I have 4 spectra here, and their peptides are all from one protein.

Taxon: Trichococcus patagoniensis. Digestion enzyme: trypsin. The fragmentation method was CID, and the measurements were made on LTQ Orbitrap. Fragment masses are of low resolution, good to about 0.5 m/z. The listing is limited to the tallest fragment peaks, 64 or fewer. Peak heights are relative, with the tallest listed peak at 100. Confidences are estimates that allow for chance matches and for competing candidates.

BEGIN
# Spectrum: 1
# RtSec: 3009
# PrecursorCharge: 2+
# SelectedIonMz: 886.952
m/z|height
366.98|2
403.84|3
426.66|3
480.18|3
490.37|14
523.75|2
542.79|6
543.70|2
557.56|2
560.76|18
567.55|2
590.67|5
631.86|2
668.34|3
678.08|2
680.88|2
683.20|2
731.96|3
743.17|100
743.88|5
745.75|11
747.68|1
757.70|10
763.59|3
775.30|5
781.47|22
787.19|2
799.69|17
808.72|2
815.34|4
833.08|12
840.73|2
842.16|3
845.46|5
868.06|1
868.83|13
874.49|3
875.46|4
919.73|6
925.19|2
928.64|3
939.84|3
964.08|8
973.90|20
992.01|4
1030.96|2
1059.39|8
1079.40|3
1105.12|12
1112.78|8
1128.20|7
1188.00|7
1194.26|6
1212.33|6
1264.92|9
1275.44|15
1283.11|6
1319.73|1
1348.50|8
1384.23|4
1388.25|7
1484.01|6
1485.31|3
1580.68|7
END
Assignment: SSIPLSEMFGYATTLR
Estimated probability: 0.99
Not ruled out: none close
Annotation: 490.37 = y4+, 781.47 = y7+, 1059.39 = y9+, 1275.44 = y11+, 743.17 = y13++, 799.69 = y14++, 845.46 = b8+, 1212.33 = b11+, 366.98 = b4-H2O+, 480.18 = b5-H2O+

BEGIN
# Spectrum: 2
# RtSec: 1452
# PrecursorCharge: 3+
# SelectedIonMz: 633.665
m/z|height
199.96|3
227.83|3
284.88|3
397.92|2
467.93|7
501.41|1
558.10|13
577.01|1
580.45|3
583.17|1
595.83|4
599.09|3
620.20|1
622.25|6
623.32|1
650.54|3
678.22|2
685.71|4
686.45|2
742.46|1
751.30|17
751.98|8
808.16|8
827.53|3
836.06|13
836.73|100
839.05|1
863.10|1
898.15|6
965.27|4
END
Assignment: NIGIMAHIDAGKTTATER
Estimated probability: 0.99
Not ruled out: none close
Annotation: 678.22 = y6+, 467.93 = y9++, 650.54 = y12++, 685.71 = y13++, 751.30 = y14++, 808.16 = y15++, 836.73 = y16++, 558.10 = y16+++, 227.83 = b2+, 284.88 = b3+, 965.27 = b9+, 199.96 = a2+

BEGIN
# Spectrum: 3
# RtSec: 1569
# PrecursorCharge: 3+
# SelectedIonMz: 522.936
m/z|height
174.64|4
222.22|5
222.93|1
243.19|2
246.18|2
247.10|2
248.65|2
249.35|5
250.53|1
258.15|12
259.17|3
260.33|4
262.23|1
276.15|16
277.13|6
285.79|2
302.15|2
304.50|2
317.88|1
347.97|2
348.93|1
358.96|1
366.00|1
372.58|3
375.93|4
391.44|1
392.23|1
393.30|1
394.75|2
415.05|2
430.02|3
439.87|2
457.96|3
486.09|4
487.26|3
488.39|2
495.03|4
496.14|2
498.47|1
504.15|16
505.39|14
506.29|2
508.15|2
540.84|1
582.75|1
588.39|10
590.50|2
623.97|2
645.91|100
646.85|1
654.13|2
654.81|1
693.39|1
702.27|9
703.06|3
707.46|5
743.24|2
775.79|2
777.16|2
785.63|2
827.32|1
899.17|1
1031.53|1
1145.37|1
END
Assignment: YLDGEEITKEELK
Estimated probability: 0.99
Not ruled out: none close
Annotation: 260.33 = y2+, 588.39 = y10++, 645.91 = y11++, 707.46 = b6+, 249.35 = a2+, 702.27 = y12++ or b12-H2O++

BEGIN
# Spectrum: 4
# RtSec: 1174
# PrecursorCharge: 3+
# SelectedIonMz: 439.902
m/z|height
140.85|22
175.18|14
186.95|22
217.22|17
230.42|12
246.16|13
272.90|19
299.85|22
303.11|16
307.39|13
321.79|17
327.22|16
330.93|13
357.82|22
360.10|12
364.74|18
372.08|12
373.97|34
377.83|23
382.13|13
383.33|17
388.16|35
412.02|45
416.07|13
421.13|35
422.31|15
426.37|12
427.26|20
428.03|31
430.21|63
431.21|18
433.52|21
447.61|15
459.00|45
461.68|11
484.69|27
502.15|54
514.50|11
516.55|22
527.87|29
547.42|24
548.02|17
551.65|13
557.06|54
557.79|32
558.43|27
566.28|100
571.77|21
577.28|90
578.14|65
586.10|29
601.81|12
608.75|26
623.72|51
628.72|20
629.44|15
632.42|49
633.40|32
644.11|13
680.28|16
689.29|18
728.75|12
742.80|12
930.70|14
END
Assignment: ADQDKMGIALQK
Estimated probability: 0.99
Not ruled out: none close
Annotation: 388.16 = y3+, 459.00 = y4+, 629.44 = y6+, 502.15 = y9++, 566.28 = y10++, 623.72 = y11++, 186.95 = b2+, 689.29 = b6+, 373.97 = b7++, 586.10 = b11++, 412.02 = b4-H2O+, 364.74 = b7-H2O++, 421.13 = b8-H2O++, 577.28 = b11-H2O++, 430.21 = b8++ or b4+

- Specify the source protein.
  Elongation factor G (fusA, A0A2T5IP98).

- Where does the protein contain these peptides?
  NIGIMAHIDAGKTTATER (13-30), YLDGEEITKEELK (230-242), ADQDKMGIALQK (418-429), SSIPLSEMFGYATTLR (644-659).

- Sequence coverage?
  8%, that is 59 of 696 residues.